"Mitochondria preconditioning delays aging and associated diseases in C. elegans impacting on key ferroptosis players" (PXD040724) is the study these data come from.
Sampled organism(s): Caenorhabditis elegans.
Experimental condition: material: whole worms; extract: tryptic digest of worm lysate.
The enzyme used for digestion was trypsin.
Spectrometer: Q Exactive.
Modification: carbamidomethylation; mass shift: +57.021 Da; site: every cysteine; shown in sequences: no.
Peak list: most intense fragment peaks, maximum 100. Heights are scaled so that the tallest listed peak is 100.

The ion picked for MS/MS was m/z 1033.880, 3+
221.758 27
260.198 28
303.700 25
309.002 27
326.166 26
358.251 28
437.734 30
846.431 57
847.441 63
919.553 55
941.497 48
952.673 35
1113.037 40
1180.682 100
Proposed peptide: KFENVVEPLLTEEYEVNFAFQTLVLK
Estimated probability: 0.60
Neutral mass: 3098.618 Da
Fragment assignments: 260.198: y2 | 846.431: b7 | 919.553: y8 | 1180.682: y10